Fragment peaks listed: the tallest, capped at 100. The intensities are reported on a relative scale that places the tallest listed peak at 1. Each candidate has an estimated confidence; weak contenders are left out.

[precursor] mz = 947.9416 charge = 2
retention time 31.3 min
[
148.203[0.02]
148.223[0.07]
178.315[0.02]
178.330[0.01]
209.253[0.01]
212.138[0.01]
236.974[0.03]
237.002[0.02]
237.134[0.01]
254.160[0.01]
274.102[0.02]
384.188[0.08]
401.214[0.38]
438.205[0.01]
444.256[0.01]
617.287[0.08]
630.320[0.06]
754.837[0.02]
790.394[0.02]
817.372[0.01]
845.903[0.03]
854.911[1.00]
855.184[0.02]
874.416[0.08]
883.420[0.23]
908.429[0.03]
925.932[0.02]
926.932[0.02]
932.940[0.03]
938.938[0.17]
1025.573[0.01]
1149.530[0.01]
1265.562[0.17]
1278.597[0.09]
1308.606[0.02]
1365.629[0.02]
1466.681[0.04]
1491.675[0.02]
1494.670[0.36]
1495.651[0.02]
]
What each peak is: 401.21 y3, 617.29 y5, 817.37 y7, 1265.56 y11, 854.91 y15++, 274.10 b3, 630.32 b6, 1278.60 b12, 1365.63 b13, 1494.67 b14, 874.42 b16++, 384.19 y3-NH3, 1491.68 y13-NH3, 845.90 y15-H2O++, 1466.68 a14, 938.94 parent-H2O++, 254.16 int RP, 444.26 int SLSR
Likeliest peptide: ADSLSRPSTYAESEPRE (99%)
Modified residues: none
Backbone bonds with an ion: 8 of 16
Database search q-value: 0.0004
Measured neutral mass: 1893.869 Da
Order not shown by the fragments: A1-D2, L4-R6, P7-Y10, A11-E12, P15-R16

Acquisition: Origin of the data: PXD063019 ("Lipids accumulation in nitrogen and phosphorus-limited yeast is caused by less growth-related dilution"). Organisms in this study: Yarrowia lipolytica and Rhodotorula toruloides. Conditions of this sample: strain: IFO0880; material: cells; method: label-free data-dependent acquisition, Orbitrap Fusion Lumos. Digestion protease: trypsin. Precursor fragmentation: HCD.